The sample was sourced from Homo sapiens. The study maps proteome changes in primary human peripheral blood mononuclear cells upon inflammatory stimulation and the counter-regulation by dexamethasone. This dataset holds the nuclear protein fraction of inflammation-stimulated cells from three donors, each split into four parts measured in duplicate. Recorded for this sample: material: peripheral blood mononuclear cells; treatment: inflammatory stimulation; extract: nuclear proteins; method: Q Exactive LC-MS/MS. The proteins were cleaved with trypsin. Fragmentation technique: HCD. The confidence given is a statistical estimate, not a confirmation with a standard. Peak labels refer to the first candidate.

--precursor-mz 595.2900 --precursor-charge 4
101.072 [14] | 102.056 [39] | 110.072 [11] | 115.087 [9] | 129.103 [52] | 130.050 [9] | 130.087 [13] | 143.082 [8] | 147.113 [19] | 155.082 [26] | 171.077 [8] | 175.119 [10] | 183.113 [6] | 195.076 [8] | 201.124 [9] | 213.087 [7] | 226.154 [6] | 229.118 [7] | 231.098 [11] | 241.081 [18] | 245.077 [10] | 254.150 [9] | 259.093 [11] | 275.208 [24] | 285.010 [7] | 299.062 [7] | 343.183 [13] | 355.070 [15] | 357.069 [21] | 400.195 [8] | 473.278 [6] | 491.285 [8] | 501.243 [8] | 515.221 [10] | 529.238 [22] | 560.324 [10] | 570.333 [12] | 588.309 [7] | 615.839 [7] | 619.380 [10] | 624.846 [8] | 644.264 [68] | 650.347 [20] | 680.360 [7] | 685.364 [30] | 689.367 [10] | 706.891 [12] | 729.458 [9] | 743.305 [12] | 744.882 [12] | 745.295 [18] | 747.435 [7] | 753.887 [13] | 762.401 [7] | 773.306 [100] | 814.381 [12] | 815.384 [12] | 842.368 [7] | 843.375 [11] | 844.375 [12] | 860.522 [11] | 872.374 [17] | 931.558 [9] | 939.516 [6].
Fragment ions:
ion	m/z
y1	147.11
y2	275.21
y4	491.29
y5	619.38
y6	747.44
y7	860.52
y8	931.56
y10^2	560.32
y11^2	624.85
y12^2	689.37
y13^2	753.89
b4	400.20
b5	529.24
b6	644.26
b7	773.31
b8	872.37
y1-H2O	129.10
y1-NH3	130.09
y4-H2O	473.28
y11-H2O^2	615.84
y12-H2O^2	680.36
y13-H2O^2	744.88
a5	501.24
internal EV-CO	201.12
internal EV	229.12
internal EE-CO	231.10
internal EE-H2O	241.08
internal ED	245.08
internal EE	259.09
immonium Q	101.07
immonium E	102.06
First choice: RGEGEDEVEEESTALQKTDKK, probability 0.99
Modifications: none; Monoisotopic mass: 2377.1245 Da; Cleavages seen: 15 of 20; From protein: Remodeling and spacing factor 1 (RSF1, Q96T23); Organism: Homo sapiens; Precursor neutral mass: 2377.131 Da; Order not fixed by the main ion series: R1-G4, S12-T13, T18-D19